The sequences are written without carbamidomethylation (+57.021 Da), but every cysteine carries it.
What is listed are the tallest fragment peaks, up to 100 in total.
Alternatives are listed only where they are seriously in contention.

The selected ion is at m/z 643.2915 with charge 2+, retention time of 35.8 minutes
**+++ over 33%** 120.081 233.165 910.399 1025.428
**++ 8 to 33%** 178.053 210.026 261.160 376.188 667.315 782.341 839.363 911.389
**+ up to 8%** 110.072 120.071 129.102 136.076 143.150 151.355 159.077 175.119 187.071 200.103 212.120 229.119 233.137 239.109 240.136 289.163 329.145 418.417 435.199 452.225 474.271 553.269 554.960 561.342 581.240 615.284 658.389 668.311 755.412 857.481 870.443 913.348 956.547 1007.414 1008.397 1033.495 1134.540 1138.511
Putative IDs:
1) FIDAGDNTYGGR (0.99)
Mods: none
Calculated monoisotopic mass: 1284.5735 Da
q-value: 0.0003
Neutral mass: 1284.568 Da
Order not shown by the fragments: none
Matched peaks: 175.119: y1 +R; 289.163: y3 +GG; 452.225: y4 +Y; 553.269: y5 +T; 667.315: y6 +N; 782.341: y7 +D; 839.363: y8 +G; 910.399: y9 +A; 1025.428: y10 +D; 1138.511: y11 +I; 261.160: b2 +FI; 376.188: b3 +D; 435.199: y4-NH3; 1007.414: y10-H2O; 1008.397: y10-NH3; 233.165: a2; 159.077: int(DA-CO); 187.071: int(DA); 229.119: int(ID); 120.081: imm(F); 136.076: imm(Y)

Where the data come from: The digesting enzyme was trypsin. These are HCD spectra acquired on Q Exactive.